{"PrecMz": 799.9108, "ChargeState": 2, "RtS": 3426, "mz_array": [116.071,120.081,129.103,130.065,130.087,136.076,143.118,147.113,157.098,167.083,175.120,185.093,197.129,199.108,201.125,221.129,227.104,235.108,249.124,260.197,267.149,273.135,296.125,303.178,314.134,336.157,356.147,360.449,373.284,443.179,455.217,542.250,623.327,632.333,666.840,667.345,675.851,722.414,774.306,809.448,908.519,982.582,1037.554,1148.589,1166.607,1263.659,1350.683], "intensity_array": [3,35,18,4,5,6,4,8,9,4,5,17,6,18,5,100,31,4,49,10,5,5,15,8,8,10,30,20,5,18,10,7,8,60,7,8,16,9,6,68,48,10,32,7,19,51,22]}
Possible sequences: {"TFSPEEVSSM[+31.9898]VLLK": "85%"}
Mods: dioxidation on M10
Backbone bonds with an ion: 10 of 13
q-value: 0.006
Protein match: Heat shock cognate 70 kDa protein 2 (hspE-1, Q557E0)
Position in protein: 112-125
Observed mass: 1597.807 Da
Assigned peaks: 147.11: y1 +K, 260.20: y2 +L, 373.28: y3 +L, 722.41: y6 +SM[+31.9898]V, 809.45: y7 +S, 908.52: y8 +V, 1037.55: y9 +E, 1166.61: y10 +E, 1263.66: y11 +P, 632.33: y11++, 1350.68: y12 +S, 675.85: y12++, 249.12: b2 +TF, 336.16: b3 +S, 129.10: y1-H2O, 130.09: y1-NH3, 1148.59: y10-H2O, 623.33: y11-H2O++, 666.84: y12-H2O++, 221.13: a2, 157.10: internal SP-CO, 167.08: internal SP-H2O, 185.09: internal SP, 199.11: internal PE-CO, 227.10: internal PE, 235.11: internal FS, 296.13: internal SPE-H2O, 314.13: internal SPE, 356.15: internal PEE, 443.18: internal SPEE, 455.22: internal PEEV, 542.25: internal PEEVS, 120.08: immonium F, 667.35: y12-H2O++ 13C

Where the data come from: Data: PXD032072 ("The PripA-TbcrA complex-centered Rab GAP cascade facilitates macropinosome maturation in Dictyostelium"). Species of origin: Dictyostelium discoideum. The study identifies the PripA-TbcrA complex acting as a Rab GAP cascade during macropinosome maturation in Dictyostelium. Proteins bound to PripA-GFP were pulled down with anti-GFP beads, separated by SDS-PAGE, and each lane was cut into three slices for LC-MS/MS. Digestion enzyme: trypsin. Instrument and fragmentation method: Q Exactive, HCD.